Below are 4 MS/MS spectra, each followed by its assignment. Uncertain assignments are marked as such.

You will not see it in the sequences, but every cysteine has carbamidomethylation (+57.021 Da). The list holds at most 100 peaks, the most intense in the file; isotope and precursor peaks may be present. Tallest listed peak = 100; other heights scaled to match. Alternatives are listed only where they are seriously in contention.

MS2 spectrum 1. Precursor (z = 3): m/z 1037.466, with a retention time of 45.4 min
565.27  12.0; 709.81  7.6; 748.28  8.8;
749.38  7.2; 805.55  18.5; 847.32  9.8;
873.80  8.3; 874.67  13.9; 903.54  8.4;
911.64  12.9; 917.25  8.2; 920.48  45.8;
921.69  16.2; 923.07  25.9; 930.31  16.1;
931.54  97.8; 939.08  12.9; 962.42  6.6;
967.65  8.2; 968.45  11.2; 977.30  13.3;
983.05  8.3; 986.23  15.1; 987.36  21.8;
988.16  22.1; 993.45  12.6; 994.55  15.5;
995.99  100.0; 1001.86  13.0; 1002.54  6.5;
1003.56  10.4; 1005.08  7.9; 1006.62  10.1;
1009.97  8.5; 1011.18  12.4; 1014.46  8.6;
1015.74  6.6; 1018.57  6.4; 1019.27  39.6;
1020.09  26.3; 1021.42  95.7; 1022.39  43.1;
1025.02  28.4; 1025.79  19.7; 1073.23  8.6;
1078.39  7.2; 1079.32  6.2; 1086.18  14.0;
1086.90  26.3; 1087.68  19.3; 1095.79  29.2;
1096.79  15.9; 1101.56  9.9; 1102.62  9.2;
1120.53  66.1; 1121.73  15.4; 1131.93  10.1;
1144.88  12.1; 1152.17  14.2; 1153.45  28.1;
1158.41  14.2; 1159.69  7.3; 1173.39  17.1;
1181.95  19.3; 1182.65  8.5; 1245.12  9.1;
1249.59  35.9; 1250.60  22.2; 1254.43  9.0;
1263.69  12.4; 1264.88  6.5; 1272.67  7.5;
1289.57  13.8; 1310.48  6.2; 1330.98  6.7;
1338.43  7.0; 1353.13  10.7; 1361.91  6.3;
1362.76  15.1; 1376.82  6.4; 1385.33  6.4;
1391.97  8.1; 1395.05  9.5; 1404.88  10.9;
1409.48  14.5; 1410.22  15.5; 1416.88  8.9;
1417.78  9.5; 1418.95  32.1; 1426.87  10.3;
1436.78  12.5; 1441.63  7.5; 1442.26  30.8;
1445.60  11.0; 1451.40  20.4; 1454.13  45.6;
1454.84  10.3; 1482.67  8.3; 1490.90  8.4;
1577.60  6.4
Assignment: no reliable match
Precursor neutral mass: 3109.376 Da

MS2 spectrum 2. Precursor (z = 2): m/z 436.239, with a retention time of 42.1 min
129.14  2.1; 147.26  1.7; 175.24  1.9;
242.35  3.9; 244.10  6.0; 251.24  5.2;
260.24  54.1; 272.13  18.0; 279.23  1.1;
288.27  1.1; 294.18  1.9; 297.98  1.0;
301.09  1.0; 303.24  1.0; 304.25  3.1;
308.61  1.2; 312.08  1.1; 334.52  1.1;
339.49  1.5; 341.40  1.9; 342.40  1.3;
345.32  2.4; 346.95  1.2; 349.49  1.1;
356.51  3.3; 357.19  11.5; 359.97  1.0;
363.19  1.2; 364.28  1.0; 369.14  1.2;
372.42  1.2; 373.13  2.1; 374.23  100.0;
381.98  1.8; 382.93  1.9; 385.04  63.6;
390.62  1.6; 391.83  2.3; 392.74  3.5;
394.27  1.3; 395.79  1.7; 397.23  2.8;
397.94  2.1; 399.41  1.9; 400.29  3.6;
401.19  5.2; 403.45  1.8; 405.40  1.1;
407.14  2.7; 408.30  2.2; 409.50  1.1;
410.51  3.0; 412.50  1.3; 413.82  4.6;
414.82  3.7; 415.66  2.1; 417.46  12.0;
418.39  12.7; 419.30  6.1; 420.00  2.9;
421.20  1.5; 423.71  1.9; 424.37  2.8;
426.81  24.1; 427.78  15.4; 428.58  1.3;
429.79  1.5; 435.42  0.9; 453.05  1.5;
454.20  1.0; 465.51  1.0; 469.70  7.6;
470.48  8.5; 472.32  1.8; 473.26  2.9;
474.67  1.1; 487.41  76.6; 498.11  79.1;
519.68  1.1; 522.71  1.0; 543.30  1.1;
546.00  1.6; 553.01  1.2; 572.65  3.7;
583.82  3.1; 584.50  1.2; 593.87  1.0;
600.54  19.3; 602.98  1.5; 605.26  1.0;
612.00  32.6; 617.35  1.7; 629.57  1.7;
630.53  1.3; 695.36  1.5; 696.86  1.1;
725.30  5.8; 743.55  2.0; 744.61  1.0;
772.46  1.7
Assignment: [Gln->pyro-Glu]-QCILNLK (highly likely)
Modifications: cyclisation to pyroglutamate on the N-terminus
Cleavages seen: 5 of 6
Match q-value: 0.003
Precursor neutral mass: 870.463 Da
Peak assignments:
- y1-H2O, 129.14
- y2, 260.24
- b2, 272.13
- a3 or y3-NH3, 357.19
- y3, 374.23
- b3, 385.04
- y4, 487.41
- b4, 498.11
- y5, 600.54
- b5, 612.00
- b6, 725.30

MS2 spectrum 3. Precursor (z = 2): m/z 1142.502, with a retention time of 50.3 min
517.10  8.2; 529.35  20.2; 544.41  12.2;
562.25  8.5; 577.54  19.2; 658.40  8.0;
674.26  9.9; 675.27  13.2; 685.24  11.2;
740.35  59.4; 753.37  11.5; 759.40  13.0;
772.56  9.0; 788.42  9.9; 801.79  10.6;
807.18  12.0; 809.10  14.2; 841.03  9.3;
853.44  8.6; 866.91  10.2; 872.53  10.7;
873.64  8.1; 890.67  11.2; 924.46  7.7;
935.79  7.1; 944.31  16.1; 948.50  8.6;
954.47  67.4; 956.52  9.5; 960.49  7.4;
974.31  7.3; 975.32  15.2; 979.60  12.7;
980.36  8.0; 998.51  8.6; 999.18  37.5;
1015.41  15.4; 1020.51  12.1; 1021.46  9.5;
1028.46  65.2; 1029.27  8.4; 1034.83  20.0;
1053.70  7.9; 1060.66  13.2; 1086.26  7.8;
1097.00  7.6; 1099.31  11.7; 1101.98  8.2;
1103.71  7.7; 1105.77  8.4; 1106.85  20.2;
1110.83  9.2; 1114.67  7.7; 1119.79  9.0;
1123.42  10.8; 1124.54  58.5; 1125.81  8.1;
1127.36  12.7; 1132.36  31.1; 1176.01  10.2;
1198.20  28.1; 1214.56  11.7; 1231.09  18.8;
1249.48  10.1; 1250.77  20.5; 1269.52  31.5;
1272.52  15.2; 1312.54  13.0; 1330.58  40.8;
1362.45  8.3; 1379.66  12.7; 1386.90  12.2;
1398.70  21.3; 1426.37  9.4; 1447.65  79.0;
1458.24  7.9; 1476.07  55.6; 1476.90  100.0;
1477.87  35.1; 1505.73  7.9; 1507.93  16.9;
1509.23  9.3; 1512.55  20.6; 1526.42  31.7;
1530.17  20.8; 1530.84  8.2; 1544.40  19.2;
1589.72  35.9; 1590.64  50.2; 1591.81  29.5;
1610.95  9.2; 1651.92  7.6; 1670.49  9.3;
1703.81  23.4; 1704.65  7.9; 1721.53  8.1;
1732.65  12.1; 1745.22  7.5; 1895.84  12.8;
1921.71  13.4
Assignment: DICYGYNEDTVTIYDVTDK (almost certain)
Modifications: only the fixed ones
Cleavages seen: 11 of 18
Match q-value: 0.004
Precursor neutral mass: 2282.989 Da
Peak assignments:
- y6, 740.35
- y7, 853.44
- y15²⁺, 866.91
- y16²⁺, 948.50
- y8, 954.47
- b8, 1015.41
- y17²⁺, 1028.46
- y9, 1053.70
- y11, 1269.52
- b11-H2O, 1312.54
- b11, 1330.58
- y12, 1398.70
- y13, 1512.55
- y15, 1732.65
- y16, 1895.84
- b16, 1921.71

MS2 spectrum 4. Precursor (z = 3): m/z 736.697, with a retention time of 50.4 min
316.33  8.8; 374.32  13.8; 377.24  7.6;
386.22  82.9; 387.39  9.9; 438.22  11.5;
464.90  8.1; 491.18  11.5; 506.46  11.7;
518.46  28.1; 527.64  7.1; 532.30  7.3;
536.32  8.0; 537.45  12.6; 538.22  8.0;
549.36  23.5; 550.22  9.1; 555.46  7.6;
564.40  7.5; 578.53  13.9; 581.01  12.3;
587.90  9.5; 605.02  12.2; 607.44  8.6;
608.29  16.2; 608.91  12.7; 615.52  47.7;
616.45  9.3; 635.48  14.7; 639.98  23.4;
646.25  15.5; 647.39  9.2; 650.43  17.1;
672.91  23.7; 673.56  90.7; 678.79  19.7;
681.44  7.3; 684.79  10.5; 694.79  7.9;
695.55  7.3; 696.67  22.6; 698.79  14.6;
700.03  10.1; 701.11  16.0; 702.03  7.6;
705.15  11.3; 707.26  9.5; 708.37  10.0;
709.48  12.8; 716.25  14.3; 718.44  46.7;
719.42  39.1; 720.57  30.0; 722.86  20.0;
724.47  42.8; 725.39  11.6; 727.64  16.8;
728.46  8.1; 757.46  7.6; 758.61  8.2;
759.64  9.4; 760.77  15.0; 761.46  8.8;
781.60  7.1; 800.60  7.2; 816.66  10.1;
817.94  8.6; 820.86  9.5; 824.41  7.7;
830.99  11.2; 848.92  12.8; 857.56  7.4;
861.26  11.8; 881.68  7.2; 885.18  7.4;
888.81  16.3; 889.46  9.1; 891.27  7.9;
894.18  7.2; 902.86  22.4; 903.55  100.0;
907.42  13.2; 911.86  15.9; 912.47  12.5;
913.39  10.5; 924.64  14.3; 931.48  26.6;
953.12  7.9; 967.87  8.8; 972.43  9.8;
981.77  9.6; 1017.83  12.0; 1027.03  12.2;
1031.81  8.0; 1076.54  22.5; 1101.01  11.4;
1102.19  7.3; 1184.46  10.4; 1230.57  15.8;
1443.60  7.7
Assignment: VGGFAGTDLLLEQCPTYPNR (almost certain)
Modifications: only the fixed ones
Cleavages seen: 8 of 19
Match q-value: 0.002
Precursor neutral mass: 2207.069 Da
Peak assignments:
- y6²⁺, 374.32
- y3, 386.22
- y3 isotope, 387.39
- y8²⁺, 518.46
- y4-NH3, 532.30
- y4, 549.36
- y4 isotope, 550.22
- b12-H2O²⁺, 578.53
- y5, 650.43
- y7, 907.42
- y16²⁺, 924.64
- b10, 931.48

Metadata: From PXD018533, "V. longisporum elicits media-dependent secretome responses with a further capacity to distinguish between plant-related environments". Material from Verticillium longisporum was analysed. The study compares the secreted proteins (exoproteome) of the vascular plant pathogen Verticillium longisporum grown in different media, including non-plant media, pectin-rich simulated xylem medium and xylem sap extracted from Brassica napus. Pre-grown mycelium was shifted into each medium for four days, and supernatant proteins were analysed by gel-based label-free LC-MS/MS. Sample conditions: strain: Vl43; material: culture supernatant (exoproteome); medium: simulated xylem medium; time: 4 days in test medium after 4 days pre-culture. Digestion: trypsin. Acquisition details: instrument LTQ Orbitrap Velos, fragmentation CID. MS2 resolution: low (0.5 m/z tolerance).